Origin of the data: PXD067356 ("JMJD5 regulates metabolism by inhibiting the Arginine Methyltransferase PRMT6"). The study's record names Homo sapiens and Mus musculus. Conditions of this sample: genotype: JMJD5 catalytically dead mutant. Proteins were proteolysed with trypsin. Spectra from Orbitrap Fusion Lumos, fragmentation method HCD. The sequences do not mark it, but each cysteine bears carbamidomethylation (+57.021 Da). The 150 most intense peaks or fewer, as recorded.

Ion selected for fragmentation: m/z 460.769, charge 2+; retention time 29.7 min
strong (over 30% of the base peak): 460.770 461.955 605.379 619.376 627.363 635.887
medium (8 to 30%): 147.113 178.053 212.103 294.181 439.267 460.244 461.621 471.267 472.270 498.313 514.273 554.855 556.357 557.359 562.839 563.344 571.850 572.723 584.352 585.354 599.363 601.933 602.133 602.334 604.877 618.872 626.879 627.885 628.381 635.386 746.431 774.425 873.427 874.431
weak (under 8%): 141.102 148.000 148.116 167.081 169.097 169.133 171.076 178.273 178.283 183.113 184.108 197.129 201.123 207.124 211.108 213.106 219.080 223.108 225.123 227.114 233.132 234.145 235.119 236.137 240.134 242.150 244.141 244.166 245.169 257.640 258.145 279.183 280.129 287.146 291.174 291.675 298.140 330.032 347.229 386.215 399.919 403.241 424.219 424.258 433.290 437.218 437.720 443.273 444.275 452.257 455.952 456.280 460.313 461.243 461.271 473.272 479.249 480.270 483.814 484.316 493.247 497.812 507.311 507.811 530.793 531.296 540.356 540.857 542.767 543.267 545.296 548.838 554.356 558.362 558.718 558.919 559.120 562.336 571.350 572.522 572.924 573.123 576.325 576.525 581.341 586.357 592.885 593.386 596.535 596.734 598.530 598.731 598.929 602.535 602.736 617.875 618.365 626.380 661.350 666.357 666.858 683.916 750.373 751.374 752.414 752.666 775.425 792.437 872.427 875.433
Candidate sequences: no reliable match